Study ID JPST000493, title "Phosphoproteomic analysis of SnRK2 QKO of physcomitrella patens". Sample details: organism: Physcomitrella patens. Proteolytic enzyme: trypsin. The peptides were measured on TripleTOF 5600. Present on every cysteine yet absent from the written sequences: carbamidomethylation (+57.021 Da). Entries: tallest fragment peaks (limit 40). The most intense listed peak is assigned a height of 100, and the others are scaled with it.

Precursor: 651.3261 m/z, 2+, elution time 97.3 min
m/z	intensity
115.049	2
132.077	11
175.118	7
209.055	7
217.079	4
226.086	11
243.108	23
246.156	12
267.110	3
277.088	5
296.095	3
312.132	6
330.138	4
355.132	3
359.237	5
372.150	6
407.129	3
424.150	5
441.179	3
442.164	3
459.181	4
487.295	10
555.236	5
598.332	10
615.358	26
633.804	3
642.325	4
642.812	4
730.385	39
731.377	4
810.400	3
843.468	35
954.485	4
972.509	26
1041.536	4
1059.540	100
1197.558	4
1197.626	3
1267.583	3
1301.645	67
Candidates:
* NQSELDQQLAR | 99%
Modified residues: none | Formula: C52H88N18O21 | Calculated mass: 1300.6371 Da | Precursor mass error: +0.4 ppm | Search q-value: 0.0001
What each peak is:
175.118 → y1
217.079 → int. SE
226.086 → b2-NH3
243.108 → b2
246.156 → y2
312.132 → b3-H2O
330.138 → b3
359.237 → y3
372.150 → int. DQQ
441.179 → b4-H2O
442.164 → b4-NH3
459.181 → b4
487.295 → y4
555.236 → b5-NH3
598.332 → y5-NH3
615.358 → y5
642.325 → p-H2O²⁺
642.812 → p-NH3²⁺
730.385 → y6
843.468 → y7
954.485 → y8-H2O
972.509 → y8
1041.536 → y9-H2O
1059.540 → y9
1301.645 → p